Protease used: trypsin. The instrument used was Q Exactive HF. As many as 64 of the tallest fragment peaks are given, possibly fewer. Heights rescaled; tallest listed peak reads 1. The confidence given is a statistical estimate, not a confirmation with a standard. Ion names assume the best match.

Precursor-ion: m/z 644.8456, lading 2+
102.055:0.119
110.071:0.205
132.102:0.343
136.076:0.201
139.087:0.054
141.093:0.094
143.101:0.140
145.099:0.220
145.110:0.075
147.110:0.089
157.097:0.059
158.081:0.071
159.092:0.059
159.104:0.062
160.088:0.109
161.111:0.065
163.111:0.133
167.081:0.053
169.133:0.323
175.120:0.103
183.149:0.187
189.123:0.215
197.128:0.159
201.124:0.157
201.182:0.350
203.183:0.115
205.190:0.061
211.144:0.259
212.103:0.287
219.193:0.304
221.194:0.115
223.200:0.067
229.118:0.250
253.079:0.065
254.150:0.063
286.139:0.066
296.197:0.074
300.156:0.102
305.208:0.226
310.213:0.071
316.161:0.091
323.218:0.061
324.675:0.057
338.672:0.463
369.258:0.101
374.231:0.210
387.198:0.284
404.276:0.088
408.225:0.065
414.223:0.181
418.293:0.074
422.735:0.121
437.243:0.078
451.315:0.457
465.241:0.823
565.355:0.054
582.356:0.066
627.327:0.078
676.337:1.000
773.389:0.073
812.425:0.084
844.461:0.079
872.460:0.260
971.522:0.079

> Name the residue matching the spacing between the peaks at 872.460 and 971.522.
That is a gap of 99.062, so it matches valine (V) (residue mass 99.068).

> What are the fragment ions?
102.055 imm E, 132.102 y1, 189.123 y2, 286.139 internal VEG, 296.197 internal PVV, 300.156 y3-H2O, 408.225 internal PNPV, 437.243 a1, 465.241 b1, 676.337 b3, 773.389 b4, 844.461 a5, 872.460 b5, 971.522 b6

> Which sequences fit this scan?
(itraq8)-C(cam)PNPVVEGL (high)

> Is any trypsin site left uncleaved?
Missed cleavages: none.

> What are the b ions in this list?
b1, b3, b4, b5 and b6.

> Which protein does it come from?
Type IV crustin cruIV (CruIV, A0A7L9R3M6), residues 74 to 82 (other genes whose proteins hold it: 1).

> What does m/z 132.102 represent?
The peak at m/z 132.102 is assigned to y1, which represents the last residue (L), charge 1+.